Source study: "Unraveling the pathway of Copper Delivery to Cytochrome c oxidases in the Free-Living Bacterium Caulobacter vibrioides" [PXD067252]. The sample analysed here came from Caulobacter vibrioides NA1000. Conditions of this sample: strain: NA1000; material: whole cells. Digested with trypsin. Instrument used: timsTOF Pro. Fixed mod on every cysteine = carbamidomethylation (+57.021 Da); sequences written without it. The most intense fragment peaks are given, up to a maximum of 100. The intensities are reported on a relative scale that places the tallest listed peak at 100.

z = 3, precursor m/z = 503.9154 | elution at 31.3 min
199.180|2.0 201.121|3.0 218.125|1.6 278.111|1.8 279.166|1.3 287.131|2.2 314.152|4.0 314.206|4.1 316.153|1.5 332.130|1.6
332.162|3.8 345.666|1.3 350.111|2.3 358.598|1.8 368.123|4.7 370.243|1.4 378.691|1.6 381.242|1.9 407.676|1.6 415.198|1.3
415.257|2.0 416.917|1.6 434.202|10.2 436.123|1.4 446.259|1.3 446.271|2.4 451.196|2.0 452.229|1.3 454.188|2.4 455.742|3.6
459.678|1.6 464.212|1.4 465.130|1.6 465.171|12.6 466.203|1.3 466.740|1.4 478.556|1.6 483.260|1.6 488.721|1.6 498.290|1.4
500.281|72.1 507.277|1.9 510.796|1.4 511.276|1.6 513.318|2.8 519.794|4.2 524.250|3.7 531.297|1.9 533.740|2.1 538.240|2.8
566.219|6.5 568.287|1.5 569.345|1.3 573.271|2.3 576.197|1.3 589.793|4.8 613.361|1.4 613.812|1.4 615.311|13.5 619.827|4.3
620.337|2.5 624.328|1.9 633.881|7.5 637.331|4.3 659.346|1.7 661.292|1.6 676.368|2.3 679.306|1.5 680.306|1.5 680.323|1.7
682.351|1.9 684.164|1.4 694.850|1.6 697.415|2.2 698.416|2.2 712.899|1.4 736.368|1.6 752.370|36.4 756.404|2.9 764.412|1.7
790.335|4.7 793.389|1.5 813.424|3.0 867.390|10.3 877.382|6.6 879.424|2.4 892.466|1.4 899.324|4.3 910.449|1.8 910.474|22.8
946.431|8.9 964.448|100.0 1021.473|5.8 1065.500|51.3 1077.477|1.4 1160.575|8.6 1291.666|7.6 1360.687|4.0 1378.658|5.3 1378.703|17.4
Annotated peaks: 201.12 is SL internal | 287.13 is y2-NH3 | 314.15 is b3-H2O | 314.21 is SLL internal | 332.16 is b3 | 368.12 is DHD internal | 415.26 is SLLT internal | 434.20 is y7 2+ | 451.20 is TPDH internal | 465.17 is PDHD internal | 483.26 is y4-NH3 | 500.28 is y4 | 524.25 is y9-H2O 2+ | 589.79 is y10 2+ | 615.31 is y5 | 637.33 is y11-H2O 2+ | 661.29 is PDHDPV internal | 752.37 is y6 | 867.39 is y7 | 946.43 is y8-H2O | 964.45 is y8 | 1065.50 is y9 | 1160.58 is y10-H2O | 1291.67 is y11 | 1360.69 is y12-H2O | 1378.70 is y12
Best hit: MSLLTPDHDPVER
Probability correct: 99%
Chemical formula: C64H104N18O22S; Calculated mass: 1508.7293 Da; Error: -3.3 ppm; Share of listed intensity explained: 68%; Bond coverage: 9 of 12; From protein: histidine kinase (phoR, A0A0H3C6G0); Location: 365-377; Observed mass: 1508.724 Da; Order not fixed by the main ion series: P10-R13